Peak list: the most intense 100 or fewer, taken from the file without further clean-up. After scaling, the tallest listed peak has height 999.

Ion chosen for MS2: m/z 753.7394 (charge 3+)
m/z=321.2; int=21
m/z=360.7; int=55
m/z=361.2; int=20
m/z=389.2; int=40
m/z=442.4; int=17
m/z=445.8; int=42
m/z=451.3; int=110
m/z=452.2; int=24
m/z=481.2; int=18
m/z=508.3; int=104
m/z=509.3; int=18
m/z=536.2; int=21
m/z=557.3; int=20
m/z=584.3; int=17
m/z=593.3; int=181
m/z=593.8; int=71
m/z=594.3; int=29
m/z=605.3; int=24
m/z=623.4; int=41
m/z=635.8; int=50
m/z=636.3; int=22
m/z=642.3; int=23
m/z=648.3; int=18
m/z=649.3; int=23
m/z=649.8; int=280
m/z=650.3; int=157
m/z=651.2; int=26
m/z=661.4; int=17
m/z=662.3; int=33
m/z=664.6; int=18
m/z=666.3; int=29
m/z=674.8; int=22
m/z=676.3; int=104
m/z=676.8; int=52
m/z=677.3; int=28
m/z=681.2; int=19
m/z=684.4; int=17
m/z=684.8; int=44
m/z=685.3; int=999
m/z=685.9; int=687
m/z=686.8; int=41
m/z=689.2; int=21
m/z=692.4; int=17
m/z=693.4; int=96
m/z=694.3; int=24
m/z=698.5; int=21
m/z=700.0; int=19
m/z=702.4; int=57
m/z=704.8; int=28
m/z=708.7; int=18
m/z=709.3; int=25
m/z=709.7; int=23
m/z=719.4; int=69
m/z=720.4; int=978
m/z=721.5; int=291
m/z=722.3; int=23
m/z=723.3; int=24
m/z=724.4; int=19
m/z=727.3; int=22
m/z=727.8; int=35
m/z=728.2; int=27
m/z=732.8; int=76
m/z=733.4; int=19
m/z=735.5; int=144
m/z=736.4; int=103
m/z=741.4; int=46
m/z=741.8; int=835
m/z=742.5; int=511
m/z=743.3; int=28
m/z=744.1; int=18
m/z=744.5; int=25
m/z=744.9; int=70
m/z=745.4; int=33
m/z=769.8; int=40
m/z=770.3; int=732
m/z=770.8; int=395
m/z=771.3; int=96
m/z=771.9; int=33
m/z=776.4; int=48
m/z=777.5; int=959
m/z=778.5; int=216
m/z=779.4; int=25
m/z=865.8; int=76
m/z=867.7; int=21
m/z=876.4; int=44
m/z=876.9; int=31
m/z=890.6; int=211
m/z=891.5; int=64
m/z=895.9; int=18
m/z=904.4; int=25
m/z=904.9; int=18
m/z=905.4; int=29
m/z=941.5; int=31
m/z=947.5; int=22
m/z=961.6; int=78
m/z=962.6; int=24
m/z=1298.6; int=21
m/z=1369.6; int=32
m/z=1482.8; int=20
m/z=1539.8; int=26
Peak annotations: y1 at 451.3, y2 at 508.3, y3 at 623.4, y4 at 720.4, y4^2 at 360.7, y5 at 777.5, y5^2 at 389.2, y6 at 890.6, y6^2 at 445.8, y7 at 961.6, b3 at 642.3, b6 at 941.5, b8^2 at 593.3, b9 at 1298.6, b9^2 at 649.8, b10 at 1369.6, b10^2 at 685.3, b11 at 1482.8, b11^2 at 741.8, b12 at 1539.8, b12^2 at 770.3, y3-18 at 605.3, y4-18 at 702.4, b10-18^2 at 676.3, y1 iso1 at 452.2, y2 iso1 at 509.3, y4 iso1 at 721.5, y5 iso1 at 778.5, y6 iso1 at 891.5, y7 iso1 at 962.6
Candidate: [+304.2071]-AHEGEIEDLALGPDGK[+304.2071], 99%
Mods: a TMTpro tag on the N-terminus and a TMTpro tag on K16
Formula: C86[13C]14H161N21[15N]4O33
Monoisotopic mass: 2258.2040 Da
Intensity explained: 62%
Bonds covered: 10 of 15
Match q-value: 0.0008
Protein match: Guanine nucleotide-exchange factor SEC12 (PREB, Q9HCU5)
Position in protein: 194-209
Organism: Homo sapiens
Residues the ladder does not order: A1-E3, G4-I6, E7-D8

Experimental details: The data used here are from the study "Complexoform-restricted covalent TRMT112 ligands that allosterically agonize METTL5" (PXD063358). Source species: Homo sapiens. Recorded for this sample: strain: Ramos; material: cells; extract: streptavidin enrichment of probe-labelled proteins (protein-directed ABPP); method: TMT multiplex, MS3, Orbitrap; multiplexed conditions: DMSO or competitors FWG-1A, FWG-1B, FWG-2A, FWG-2B (50 µM, 3 h) followed by alkyne probes FWG-3A, FWG-3B, FWG-4A, FWG-4B (10 µM, 1 h); fraction: 04. The peptides come from proteins digested with trypsin. Spectra were acquired by CID fragmentation. Fragment masses are of low resolution, good to about 0.5 m/z.